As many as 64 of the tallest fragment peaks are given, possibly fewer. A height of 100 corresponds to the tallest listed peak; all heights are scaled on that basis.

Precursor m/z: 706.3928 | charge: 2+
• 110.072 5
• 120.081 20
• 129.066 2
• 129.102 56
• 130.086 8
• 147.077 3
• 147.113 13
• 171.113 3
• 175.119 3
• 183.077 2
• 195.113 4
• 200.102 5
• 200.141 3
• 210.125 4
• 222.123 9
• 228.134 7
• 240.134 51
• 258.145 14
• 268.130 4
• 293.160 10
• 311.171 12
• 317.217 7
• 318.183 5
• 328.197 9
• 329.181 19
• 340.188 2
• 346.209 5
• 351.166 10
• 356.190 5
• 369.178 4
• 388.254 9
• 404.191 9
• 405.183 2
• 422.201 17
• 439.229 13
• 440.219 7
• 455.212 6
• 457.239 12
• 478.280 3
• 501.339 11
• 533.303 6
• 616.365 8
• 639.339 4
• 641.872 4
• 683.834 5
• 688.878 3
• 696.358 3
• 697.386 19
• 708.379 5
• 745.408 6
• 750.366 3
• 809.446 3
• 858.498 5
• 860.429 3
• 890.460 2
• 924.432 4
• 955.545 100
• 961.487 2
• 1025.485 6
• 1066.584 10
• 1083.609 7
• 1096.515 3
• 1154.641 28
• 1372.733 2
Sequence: EKAQPLEDLAGLK
Chance of being right: 99%
PTMs: none
Theoretical neutral mass: 1410.7718 Da
Share of listed intensity explained: 71%
Bonds covered: 11 of 12
Species: Homo sapiens
Annotation: 955.55: y9, 129.10: y1-H2O, 240.13: b2-H2O, 1154.64: y11, 329.18: b3, 697.39: precursor-H2O 2+, 258.15: b2, 147.11: y1, 439.23: b4-H2O, 457.24: b4, 311.17: b3-H2O, 501.34: y5, 1066.58: y10-NH3, 388.25: y4, 328.20: internal KAQ, 130.09: y1-NH3, 616.37: y6, 1083.61: y10, 317.22: y3, 745.41: y7, 455.21: internal PLED, 533.30: y10-H2O 2+, 200.10: internal AQ, 858.50: y8, 641.87: y12 2+, 639.34: internal PLEDLA, 200.14: internal KA, 478.28: y9 2+, 340.19: internal PLE, 129.07: internal AG
Likely interfering peptide: LGFATSSDVIEM[Oxidation]K (2+), giving 171.11: b2, 318.18: b3, 750.37: y6, 924.43: y8, 1025.49: y9, 1096.52: y10

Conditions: Material from Homo sapiens was analysed. Sample conditions: method: label-free. Digestion of the proteins employed trypsin. Precursor fragmentation: HCD.